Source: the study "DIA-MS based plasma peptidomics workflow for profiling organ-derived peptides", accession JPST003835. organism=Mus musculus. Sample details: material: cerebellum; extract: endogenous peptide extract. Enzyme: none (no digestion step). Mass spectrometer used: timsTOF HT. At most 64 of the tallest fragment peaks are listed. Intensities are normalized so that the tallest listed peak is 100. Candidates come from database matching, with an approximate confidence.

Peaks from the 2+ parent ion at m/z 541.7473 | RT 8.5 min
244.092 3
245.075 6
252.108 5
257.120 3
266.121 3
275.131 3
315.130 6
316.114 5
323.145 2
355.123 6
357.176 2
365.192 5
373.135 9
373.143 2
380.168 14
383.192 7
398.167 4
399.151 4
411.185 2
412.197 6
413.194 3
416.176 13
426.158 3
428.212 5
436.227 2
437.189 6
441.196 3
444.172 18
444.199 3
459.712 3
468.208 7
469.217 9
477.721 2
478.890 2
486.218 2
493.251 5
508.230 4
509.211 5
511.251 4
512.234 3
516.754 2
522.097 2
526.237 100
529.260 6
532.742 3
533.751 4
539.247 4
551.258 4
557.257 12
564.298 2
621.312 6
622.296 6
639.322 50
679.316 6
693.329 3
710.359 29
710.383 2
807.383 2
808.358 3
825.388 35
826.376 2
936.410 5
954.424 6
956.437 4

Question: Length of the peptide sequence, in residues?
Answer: Length: 12 residues.

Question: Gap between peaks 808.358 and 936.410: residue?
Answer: The residue mass of glutamine (Q) is 128.059, which matches the gap of 128.052.

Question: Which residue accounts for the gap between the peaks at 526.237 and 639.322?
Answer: Delta = 113.085; match: leucine or isoleucine (L/I) (residue mass 113.084).

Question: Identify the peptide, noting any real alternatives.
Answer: GAEDALGGHQGA, almost certain, 99%

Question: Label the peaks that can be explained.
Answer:
  275.131 y3
  412.197 y4
  469.217 y5
  526.237 y6
  639.322 y7
  710.359 y8
  825.388 y9
  413.194 y9^2
  954.424 y10
  477.721 y10^2
  373.135 b4
  444.172 b5
  557.257 b6
  808.358 b9
  936.410 b10
  509.211 y6-NH3
  622.296 y7-NH3
  693.329 y8-NH3
  807.383 y9-H2O
  355.123 b4-H2O
  426.158 b5-H2O
  539.247 b6-H2O
  459.712 b10-H2O^2
  416.176 a5
  529.260 a6
  532.742 parent-H2O^2
  252.108 GGH internal
  316.114 AED internal
  323.145 GHQ internal
  357.176 DALG internal
  365.192 LGGH internal
  380.168 GGHQ internal

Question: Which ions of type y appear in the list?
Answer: y3, y4, y5, y6, y7, y8, y9 and y10.

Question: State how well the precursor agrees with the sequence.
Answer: Error in ppm: +1.1 (calculated m/z 541.7467).